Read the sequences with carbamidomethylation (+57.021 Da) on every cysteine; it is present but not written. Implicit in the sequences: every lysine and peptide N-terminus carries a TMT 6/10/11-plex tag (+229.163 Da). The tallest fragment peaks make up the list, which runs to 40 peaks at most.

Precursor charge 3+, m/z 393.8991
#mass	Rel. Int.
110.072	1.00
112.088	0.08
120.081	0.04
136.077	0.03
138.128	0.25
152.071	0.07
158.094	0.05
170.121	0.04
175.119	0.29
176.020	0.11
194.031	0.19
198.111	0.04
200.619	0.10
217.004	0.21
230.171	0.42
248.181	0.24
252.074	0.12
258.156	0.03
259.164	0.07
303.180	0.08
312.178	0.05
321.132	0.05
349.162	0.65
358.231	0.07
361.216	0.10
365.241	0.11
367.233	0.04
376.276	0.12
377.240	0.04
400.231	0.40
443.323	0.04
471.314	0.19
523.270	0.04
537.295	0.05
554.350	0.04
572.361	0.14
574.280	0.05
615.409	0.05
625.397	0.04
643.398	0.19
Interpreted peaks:
175.119  y1
303.180  y3
400.231  y4
200.619  y4++
537.295  y5
471.314  b2
572.361  b3
643.398  b4
158.094  y1-NH3
554.350  b3-H2O
443.323  a2
110.072  imm H
112.088  imm R-NH3
230.171  intact tag
Proposed peptide: IQTAHPAGR
P(correct): 99%
Also possible: none
PTMs: only the fixed ones
Molecular formula: C48[13C]4H87N16[15N]O14
Explained intensity: 52%
Bond coverage: 6 of 8
Source protein: FRY like transcription coactivator (Fryl, D3ZQY4)
Protein positions: 1407-1415
Organism: Rattus norvegicus
Observed mass: 1178.675 Da

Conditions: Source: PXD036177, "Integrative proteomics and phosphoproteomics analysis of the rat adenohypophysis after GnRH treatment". Sample origin: Rattus norvegicus. Experimental condition: material: adenohypophysis; multiplexed conditions: negative control and GnRH (gonadorelin) treated. The enzyme used for digestion was trypsin. Data were collected with HCD fragmentation on Q Exactive HF.